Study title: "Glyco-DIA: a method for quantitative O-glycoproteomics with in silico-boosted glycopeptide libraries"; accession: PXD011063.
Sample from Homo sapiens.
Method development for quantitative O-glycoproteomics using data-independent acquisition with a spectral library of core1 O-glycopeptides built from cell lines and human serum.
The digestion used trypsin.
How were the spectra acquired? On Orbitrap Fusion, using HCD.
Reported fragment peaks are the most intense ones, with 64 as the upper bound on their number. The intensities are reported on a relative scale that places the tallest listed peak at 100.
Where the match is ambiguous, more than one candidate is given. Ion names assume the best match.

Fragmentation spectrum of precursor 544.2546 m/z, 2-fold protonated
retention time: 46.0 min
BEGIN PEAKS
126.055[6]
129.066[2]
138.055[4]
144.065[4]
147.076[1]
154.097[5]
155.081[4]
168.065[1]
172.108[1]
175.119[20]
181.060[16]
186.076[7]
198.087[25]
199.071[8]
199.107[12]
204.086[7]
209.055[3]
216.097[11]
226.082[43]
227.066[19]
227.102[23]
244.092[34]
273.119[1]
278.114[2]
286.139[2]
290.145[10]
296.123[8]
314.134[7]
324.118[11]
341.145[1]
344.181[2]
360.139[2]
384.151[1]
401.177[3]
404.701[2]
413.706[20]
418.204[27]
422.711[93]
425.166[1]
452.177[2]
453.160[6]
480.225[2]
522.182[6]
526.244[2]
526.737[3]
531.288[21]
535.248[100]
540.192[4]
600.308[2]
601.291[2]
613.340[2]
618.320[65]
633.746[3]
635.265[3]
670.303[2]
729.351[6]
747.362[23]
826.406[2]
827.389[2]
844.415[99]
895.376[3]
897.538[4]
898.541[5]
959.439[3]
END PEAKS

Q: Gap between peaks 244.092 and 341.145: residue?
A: Here the gap is 97.053, a match for proline (P) with its residue mass of 97.053.

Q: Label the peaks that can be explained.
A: {"175.119": "y1", "290.145": "y2", "418.204": "y3", "531.288": "y4", "618.320": "y5", "747.362": "y6", "844.415": "y7", "422.711": "y7^2", "959.439": "y8", "480.225": "y8^2", "244.092": "b2", "341.145": "b3", "670.303": "b6", "273.119": "y2-17", "401.177": "y3-17", "600.308": "y5-18", "601.291": "y5-17", "729.351": "y6-18", "826.406": "y7-18", "827.389": "y7-17", "413.706": "y7-18^2", "226.082": "b2-18", "227.066": "b2-17", "324.118": "b3-17", "452.177": "b4-18", "453.160": "b4-17", "540.192": "b5-17", "895.376": "b8-18", "216.097": "a2", "535.248": "prec-18^2", "199.107": "int. PE-28", "227.102": "int. PE", "296.123": "int. PES-18", "314.134": "int. PES"}

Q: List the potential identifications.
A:
* QDPESLQDR (secure)

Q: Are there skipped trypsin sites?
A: There are none.